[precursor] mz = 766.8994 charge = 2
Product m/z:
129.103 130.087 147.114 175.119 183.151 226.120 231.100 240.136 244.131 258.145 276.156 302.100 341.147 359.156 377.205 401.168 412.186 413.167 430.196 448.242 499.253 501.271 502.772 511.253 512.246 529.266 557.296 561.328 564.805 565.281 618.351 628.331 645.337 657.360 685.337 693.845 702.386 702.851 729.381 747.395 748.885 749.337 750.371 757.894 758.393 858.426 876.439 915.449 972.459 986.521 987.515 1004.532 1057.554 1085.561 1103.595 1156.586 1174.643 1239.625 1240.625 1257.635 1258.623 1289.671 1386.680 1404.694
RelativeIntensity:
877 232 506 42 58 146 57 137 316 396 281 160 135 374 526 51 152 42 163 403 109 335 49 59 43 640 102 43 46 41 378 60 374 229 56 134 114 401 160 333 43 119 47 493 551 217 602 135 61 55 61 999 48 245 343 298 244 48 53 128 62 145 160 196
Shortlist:
1. KDDAVKEEGLATEK - 0.99
Modifications: none | Elemental formula: C64H109N17O26 | Mass error: +7.4 ppm | Share of listed intensity explained: 93% | Precursor neutral mass: 1531.784 Da | Stretches of unproven order: none
Fragment assignments: {"y1-H2O+": 129.103, "y1-NH3+": 130.087, "y1+": 147.114, "b2-H2O+": 226.120, "int TE": 231.100, "b2+": 244.131, "y2-H2O+": 258.145, "y2+": 276.156, "int DDA": 302.100, "b3-H2O+": 341.147, "b3+": 359.156, "y3+": 377.205, "int DDAV": 401.168, "b4-H2O+": 412.186, "b4-NH3+": 413.167, "b4+": 430.196, "y4+": 448.242, "a5+": 501.271, "y9++": 502.772, "b5-H2O+": 511.253, "b5-NH3+": 512.246, "b5+": 529.266, "y5+": 561.328, "y6+": 618.351, "y12++": 645.337, "b6+": 657.360, "b13-NH3++": 685.337, "b13++": 693.845, "y13++": 702.851, "y7-H2O+": 729.381, "y7+": 747.395, "precursor-H2O++": 757.894, "precursor-NH3++": 758.393, "y8-H2O+": 858.426, "y8+": 876.439, "b8+": 915.449, "b9+": 972.459, "y9-H2O+": 986.521, "y9-NH3+": 987.515, "y9+": 1004.532, "a10+": 1057.554, "b10+": 1085.561, "y10+": 1103.595, "b11+": 1156.586, "y11+": 1174.643, "b12-H2O+": 1239.625, "b12-NH3+": 1240.625, "b12+": 1257.635, "y12+": 1289.671, "b13+": 1386.680, "y13+": 1404.694}

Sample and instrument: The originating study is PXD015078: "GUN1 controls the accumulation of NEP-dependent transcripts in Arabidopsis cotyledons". Species: Arabidopsis thaliana. Sample conditions: strain: Col-0; genotype: wild type; material: seedlings (cotyledons); treatment: lincomycin; time: 6 days after sowing; extract: soluble protein fraction. Protein cleavage by trypsin. These spectra were measured on Q Exactive.